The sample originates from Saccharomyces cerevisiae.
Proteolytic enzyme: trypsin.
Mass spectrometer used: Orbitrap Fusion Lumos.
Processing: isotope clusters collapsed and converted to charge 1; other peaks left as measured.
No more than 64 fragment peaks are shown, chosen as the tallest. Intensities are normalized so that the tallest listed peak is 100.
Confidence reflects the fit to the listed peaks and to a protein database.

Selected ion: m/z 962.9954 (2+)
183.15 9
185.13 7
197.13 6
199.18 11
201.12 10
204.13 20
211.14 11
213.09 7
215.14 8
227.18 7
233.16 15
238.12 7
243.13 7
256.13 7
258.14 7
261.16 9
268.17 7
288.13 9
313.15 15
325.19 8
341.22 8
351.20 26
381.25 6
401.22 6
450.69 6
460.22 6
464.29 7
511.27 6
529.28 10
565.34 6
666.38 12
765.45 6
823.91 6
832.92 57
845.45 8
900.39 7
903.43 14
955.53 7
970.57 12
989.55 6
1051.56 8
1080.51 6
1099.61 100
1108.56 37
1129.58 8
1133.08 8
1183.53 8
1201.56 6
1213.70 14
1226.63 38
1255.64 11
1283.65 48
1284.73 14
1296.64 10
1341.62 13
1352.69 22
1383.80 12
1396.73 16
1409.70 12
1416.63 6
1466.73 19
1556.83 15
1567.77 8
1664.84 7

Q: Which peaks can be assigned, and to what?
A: 204.13 -> y2+, 351.20 -> y3+, 464.29 -> y4+, 565.34 -> y5+, 666.38 -> y6+, 765.45 -> y7+, 1051.56 -> y10+, 1108.56 -> y11+, 1255.64 -> y12+, 1352.69 -> y13+, 1409.70 -> y14+, 1466.73 -> y15+, 1567.77 -> y16+, 1664.84 -> y17+, 832.92 -> y17++, 261.16 -> b2+, 823.91 -> y17-H2O++, 233.16 -> a2+, 238.12 -> int. PTG-H2O, 256.13 -> int. PTG, 313.15 -> int. PTGG

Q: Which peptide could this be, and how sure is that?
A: LFPTGGPFGGNDVTTIFGK
Probability correct: 0.99